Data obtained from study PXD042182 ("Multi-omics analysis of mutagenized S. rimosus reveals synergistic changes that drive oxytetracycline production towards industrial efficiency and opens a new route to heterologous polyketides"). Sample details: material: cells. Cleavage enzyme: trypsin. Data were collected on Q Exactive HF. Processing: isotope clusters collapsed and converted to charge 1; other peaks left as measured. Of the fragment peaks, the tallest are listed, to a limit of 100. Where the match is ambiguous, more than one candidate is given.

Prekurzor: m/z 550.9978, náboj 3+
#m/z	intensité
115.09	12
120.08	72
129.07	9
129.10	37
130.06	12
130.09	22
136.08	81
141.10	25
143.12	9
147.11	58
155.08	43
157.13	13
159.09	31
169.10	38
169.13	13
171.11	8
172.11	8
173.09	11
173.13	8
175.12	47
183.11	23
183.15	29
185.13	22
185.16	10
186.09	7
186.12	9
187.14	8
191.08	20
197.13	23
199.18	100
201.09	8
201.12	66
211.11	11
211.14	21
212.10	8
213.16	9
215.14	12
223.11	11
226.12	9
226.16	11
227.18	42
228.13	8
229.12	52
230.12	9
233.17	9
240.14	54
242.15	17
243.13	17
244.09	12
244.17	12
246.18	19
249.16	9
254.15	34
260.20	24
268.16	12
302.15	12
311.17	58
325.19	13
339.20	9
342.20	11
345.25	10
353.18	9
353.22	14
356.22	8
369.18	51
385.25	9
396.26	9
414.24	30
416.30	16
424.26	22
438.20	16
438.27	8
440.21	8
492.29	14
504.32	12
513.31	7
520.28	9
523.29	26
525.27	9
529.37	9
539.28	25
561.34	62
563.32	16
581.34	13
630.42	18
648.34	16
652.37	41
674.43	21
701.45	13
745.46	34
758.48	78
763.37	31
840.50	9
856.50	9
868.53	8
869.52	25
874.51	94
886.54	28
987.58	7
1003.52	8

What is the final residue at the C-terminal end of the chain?
Lysine, i.e. K.

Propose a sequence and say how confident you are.
EVLPAAALQGATLAVVK
P(correct): 99%
Runners-up: none

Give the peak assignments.
147.11 -> y1+, 246.18 -> y2+, 345.25 -> y3+, 173.13 -> y3++, 529.37 -> y5+, 630.42 -> y6+, 701.45 -> y7+, 758.48 -> y8+, 886.54 -> y9+, 229.12 -> b2+, 342.20 -> b3+, 581.34 -> b6+, 652.37 -> b7+, 129.10 -> y1-H2O+, 130.09 -> y1-NH3+, 868.53 -> y9-H2O+, 869.52 -> y9-NH3+, 211.11 -> b2-H2O+, 492.29 -> b5-H2O+, 563.32 -> b6-H2O+, 201.12 -> a2+, 240.14 -> internal PAA, 311.17 -> internal PAAA, 353.22 -> internal LPAA, 424.26 -> internal PAAAL